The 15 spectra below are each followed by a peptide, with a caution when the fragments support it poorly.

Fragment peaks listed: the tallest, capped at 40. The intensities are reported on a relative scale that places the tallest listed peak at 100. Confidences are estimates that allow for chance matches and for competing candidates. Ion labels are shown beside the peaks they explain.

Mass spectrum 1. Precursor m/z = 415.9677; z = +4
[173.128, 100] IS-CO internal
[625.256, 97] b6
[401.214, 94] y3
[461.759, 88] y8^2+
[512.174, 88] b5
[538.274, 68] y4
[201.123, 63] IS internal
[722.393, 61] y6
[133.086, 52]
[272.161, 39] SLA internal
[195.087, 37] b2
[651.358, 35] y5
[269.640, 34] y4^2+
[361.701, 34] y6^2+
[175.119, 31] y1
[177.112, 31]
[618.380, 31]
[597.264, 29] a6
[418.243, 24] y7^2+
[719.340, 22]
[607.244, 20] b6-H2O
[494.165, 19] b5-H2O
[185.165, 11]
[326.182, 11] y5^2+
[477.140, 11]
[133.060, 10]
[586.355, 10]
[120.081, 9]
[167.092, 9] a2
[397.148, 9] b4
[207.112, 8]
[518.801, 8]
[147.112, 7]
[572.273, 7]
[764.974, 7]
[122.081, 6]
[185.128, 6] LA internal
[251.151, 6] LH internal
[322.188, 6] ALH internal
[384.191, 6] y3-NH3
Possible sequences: {"GHSDDIISLALHPER isolated at M+1": "near certain, 99%"}
Monoisotopic mass: 1658.8376 Da | Explained intensity: 82% | Cleavages seen: 11 of 14 | Measured neutral mass: 1659.842 Da (M+1 peak)

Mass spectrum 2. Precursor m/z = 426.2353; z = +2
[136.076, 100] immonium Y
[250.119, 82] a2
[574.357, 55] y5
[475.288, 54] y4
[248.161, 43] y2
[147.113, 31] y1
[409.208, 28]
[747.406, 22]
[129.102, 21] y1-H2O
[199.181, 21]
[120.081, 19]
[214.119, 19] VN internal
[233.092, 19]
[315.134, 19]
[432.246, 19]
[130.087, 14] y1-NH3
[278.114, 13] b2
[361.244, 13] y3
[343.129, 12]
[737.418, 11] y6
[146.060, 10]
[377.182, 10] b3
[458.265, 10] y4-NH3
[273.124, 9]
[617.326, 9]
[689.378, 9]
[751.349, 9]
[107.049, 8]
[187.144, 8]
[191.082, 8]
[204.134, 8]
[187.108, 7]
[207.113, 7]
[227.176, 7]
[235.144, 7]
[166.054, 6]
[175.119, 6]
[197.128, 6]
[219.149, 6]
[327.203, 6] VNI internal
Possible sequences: {"NYVNITK": "near certain, 99%"}
Monoisotopic mass: 850.4549 Da | Explained intensity: 63% | Cleavages seen: 6 of 6 | Measured neutral mass: 850.456 Da

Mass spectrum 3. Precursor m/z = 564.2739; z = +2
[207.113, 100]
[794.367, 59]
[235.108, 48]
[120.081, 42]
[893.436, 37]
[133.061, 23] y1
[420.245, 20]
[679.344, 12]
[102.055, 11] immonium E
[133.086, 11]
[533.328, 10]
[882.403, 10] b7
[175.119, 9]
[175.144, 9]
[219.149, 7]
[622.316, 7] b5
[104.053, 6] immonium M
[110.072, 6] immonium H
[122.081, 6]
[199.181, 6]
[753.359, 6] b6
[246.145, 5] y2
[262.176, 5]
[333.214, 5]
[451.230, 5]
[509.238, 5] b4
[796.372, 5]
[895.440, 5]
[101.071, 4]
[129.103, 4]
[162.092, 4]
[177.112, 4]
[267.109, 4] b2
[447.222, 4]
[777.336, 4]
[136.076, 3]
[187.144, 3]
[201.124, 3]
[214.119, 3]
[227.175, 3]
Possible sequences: {"HELELMELN": "very likely, 85%"}
Monoisotopic mass: 1126.5329 Da | Explained intensity: 16% | Cleavages seen: 6 of 8 | Measured neutral mass: 1126.533 Da

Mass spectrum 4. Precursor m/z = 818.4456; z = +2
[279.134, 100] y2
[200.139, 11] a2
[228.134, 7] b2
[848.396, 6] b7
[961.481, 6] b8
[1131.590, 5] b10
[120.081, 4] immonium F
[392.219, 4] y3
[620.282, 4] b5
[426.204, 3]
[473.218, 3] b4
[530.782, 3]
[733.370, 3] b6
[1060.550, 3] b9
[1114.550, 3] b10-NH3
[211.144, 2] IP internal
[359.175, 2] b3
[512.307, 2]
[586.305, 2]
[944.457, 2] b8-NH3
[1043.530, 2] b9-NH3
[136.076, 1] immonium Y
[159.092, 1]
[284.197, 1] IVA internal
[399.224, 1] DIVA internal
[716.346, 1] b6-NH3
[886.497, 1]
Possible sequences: {"NIMNFIDIVAIIPY": "near certain, 99%"}
Monoisotopic mass: 1634.8742 Da | Explained intensity: 93% | Cleavages seen: 11 of 13 | Measured neutral mass: 1634.877 Da

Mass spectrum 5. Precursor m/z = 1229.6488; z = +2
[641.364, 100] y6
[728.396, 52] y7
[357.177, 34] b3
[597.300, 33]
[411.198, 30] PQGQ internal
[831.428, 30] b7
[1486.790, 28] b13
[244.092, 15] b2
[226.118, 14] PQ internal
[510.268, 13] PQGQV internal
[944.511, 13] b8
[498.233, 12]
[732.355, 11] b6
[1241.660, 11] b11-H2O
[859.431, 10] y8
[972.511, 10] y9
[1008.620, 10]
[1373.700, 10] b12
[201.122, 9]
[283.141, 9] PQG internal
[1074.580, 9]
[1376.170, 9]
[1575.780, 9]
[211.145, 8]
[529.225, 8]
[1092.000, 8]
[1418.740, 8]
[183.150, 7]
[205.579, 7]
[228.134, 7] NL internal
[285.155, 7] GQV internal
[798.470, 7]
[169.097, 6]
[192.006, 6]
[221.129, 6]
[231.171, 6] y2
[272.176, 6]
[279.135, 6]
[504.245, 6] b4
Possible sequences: {"NELFLDVLESVNLLMSPQGQVL": "near certain, 99%"}
Monoisotopic mass: 2457.2825 Da | Explained intensity: 71% | Cleavages seen: 12 of 21 | Measured neutral mass: 2457.283 Da

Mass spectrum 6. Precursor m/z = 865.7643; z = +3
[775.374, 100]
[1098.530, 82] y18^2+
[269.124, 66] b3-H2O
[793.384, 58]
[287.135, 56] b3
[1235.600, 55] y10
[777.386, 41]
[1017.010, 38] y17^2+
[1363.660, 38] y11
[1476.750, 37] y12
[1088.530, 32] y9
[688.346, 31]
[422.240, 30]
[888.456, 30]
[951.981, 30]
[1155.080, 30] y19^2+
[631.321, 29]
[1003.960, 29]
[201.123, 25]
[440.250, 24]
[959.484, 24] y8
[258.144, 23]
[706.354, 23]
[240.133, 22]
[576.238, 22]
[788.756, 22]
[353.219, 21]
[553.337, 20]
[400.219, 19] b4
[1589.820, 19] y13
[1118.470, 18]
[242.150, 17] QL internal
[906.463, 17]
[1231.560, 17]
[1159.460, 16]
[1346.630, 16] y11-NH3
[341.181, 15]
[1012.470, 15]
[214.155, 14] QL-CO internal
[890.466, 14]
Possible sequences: {"GTQLYEAN(deam)QLLQFENNAEDLKR": "toss-up, 60%", "GTQLYEANQ(deam)LLQFENNAEDLKR": "long shot, 10%"}
Localization is not certain.
Measured neutral mass: 2594.271 Da

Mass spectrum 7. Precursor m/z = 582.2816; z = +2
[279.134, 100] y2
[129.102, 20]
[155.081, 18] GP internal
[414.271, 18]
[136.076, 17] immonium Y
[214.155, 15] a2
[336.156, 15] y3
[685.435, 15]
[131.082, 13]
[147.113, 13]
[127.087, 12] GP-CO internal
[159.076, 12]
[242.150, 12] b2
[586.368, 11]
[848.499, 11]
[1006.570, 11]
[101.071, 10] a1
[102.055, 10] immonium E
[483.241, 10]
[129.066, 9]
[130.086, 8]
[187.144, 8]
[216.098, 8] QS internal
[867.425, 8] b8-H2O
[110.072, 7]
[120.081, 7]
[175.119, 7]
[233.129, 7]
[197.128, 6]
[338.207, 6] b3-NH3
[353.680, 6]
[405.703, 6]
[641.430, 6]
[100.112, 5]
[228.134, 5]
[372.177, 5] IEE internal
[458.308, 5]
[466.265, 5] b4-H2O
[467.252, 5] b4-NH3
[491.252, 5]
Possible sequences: {"QIIEEQSGPY": "likely, 65%"}
Measured neutral mass: 1162.549 Da

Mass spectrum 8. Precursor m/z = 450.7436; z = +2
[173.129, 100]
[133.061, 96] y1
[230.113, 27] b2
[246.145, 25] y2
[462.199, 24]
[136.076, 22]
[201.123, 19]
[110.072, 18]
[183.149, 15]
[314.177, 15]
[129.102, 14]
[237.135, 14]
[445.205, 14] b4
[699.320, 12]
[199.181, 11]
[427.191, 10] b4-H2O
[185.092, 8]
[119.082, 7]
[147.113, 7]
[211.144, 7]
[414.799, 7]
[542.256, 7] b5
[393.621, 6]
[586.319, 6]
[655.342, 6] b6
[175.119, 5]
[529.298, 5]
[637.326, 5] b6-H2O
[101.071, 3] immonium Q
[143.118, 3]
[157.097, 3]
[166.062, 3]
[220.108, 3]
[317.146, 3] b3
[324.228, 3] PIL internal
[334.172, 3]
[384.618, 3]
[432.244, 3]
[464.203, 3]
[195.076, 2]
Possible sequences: {"TQSQPILN": "near certain, 99%"}
Monoisotopic mass: 899.4712 Da | Explained intensity: 36% | Cleavages seen: 6 of 7 | Measured neutral mass: 899.473 Da

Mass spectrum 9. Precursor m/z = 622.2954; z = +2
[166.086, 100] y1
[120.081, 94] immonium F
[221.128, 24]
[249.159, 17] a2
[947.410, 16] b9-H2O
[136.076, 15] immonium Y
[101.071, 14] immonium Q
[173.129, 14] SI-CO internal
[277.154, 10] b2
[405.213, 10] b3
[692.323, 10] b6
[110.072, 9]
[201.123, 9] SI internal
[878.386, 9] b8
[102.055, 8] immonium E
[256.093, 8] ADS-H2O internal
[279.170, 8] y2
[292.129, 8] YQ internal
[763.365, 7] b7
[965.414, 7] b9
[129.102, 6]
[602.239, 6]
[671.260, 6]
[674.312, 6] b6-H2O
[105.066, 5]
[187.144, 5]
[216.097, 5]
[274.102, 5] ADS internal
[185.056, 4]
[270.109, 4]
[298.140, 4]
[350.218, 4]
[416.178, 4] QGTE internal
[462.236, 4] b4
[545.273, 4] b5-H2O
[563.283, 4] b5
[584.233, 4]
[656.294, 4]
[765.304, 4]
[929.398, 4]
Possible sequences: {"IYQGTEADSIF": "near certain, 99%"}
Monoisotopic mass: 1242.5768 Da | Explained intensity: 80% | Cleavages seen: 9 of 10 | Measured neutral mass: 1242.576 Da

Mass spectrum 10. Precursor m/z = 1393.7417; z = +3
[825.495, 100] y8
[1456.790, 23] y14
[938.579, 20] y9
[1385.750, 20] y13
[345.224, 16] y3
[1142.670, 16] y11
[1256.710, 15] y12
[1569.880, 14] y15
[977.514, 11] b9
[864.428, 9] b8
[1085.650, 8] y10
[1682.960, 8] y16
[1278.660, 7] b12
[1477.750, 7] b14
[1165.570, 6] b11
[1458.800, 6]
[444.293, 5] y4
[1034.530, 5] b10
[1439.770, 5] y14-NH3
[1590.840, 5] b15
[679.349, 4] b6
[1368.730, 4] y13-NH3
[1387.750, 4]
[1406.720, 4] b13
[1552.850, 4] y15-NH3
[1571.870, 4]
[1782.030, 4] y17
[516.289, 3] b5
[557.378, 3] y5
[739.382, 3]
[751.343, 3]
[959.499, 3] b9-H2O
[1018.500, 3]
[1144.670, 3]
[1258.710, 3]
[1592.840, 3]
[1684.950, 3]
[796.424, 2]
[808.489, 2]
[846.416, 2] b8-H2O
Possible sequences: {"LISMAYGQIGMIQALGGFFSYFVILAENGFLPGNLVGIR isolated at M+2": "near certain, 99%"}
Monoisotopic mass: 4176.1944 Da | Explained intensity: 89% | Cleavages seen: 23 of 38 | Measured neutral mass: 4178.203 Da (M+2 peak)

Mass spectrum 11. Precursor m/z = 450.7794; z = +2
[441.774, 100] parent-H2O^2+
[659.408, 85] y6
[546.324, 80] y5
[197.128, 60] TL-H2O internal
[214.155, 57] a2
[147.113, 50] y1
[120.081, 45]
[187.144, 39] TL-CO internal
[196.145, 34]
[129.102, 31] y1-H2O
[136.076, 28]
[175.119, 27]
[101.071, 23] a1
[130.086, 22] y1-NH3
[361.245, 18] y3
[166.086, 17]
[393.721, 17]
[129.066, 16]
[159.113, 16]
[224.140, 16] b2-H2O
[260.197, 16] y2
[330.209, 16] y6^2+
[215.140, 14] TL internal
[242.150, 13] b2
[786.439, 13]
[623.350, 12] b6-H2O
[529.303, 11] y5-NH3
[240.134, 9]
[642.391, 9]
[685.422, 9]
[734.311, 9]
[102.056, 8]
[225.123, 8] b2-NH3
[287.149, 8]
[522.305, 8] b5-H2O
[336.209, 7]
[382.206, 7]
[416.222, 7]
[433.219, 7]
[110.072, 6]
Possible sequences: {"QILGQTLK": "near certain, 99%"}
Monoisotopic mass: 899.5440 Da | Explained intensity: 69% | Cleavages seen: 5 of 7 | Measured neutral mass: 899.544 Da

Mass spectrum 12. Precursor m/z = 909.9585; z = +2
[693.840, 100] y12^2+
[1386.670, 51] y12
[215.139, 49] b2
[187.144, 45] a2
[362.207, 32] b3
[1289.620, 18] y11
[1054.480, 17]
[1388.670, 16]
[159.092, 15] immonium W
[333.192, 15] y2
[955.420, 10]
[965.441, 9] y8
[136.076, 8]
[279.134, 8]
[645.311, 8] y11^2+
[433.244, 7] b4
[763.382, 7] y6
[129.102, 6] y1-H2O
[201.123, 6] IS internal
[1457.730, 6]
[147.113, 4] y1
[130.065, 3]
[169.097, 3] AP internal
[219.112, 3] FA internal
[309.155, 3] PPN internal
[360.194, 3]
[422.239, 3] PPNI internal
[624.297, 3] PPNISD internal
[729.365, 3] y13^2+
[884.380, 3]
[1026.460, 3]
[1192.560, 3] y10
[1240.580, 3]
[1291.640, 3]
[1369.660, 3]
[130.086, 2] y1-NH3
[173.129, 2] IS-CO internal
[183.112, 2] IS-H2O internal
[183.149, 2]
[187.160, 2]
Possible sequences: {"TIFAPPNISDMEAVWK": "near certain, 99%"}
Monoisotopic mass: 1817.9022 Da | Explained intensity: 82% | Cleavages seen: 9 of 15 | Measured neutral mass: 1817.902 Da

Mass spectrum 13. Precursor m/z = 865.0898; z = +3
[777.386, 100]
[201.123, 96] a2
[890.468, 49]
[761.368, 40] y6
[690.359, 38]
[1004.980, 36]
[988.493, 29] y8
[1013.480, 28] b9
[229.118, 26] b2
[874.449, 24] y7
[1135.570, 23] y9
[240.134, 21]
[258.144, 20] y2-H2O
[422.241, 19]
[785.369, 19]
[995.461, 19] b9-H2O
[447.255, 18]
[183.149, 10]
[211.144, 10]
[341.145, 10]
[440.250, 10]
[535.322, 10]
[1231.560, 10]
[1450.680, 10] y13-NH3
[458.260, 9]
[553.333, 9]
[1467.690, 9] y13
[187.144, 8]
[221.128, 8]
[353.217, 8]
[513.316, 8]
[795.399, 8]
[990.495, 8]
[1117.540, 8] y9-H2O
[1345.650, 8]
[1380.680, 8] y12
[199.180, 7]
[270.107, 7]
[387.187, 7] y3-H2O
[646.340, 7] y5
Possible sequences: {"DLN(deam)DLAQELISSGTFNIDQIEEK": "toss-up, 60%", "DLNDLAQ(deam)ELISSGTFNIDQIEEK": "long shot, 20%"}
Localization is not certain.
Measured neutral mass: 2592.248 Da

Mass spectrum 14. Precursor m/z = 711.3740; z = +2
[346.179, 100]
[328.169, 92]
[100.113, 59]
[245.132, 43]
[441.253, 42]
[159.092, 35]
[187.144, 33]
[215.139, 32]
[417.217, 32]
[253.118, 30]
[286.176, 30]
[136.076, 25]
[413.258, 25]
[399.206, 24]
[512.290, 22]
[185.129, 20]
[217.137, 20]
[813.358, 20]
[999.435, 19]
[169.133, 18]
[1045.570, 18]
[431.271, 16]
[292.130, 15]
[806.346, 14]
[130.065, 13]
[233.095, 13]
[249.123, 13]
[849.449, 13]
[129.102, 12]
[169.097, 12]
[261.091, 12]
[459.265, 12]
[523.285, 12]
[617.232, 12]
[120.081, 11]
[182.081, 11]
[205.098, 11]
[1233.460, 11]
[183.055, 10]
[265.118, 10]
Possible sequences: unassigned
Measured neutral mass: 1420.733 Da

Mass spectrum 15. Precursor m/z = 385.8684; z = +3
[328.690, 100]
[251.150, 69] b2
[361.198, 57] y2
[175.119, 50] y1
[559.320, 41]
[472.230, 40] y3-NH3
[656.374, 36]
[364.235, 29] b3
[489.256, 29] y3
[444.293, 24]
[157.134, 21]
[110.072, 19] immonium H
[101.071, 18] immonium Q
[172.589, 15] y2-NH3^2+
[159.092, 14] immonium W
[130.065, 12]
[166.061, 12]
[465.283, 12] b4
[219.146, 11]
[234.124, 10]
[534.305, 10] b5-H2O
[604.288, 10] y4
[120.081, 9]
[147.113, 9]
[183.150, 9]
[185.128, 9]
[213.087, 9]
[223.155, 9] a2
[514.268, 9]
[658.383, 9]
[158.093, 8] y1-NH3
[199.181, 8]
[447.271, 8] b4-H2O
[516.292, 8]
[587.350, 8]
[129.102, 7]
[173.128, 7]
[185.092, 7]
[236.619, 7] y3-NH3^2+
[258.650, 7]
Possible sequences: {"LHLTSDQWR": "near certain, 99%"}
Monoisotopic mass: 1154.5833 Da | Explained intensity: 51% | Cleavages seen: 7 of 8 | Measured neutral mass: 1154.583 Da

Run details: Sample source (organism): Mus musculus. Protease for the digest: trypsin. The mass spectrometer was Q Exactive.